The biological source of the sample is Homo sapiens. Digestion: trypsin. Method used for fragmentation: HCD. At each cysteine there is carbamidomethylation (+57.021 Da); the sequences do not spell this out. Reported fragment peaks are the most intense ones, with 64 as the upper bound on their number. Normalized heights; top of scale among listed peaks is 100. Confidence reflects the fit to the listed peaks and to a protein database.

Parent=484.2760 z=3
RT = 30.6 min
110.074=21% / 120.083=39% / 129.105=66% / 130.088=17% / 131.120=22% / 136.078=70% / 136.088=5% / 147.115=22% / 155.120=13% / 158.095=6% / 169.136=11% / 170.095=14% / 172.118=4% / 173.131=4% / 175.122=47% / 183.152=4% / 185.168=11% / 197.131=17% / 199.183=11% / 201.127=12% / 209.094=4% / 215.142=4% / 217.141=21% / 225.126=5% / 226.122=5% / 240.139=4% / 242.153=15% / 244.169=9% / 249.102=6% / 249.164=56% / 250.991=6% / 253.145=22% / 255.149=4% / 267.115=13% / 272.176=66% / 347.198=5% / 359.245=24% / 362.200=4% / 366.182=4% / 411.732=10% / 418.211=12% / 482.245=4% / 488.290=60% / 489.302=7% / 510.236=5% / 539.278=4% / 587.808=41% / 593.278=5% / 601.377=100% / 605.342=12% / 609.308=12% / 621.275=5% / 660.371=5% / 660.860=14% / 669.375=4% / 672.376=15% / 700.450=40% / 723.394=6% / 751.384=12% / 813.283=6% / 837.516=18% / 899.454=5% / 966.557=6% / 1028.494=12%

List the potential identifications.
LQN(+0.98)KEHVIEALR [0.99]

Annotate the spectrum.
immonium H at 110.074; y1-NH3 at 158.095; y1 at 175.122; b2-NH3 at 225.126; b2 at 242.153; y3 at 359.245; int EHV at 366.182; y4 at 488.290; int N(+0.98)KEH at 510.236; y5 at 601.377; y10^2+ at 605.342; y11-H2O^2+ at 660.371; y11-NH3^2+ at 660.860; y11^2+ at 669.375; y6 at 700.450; a6 at 723.394; b6 at 751.384; y8 at 966.557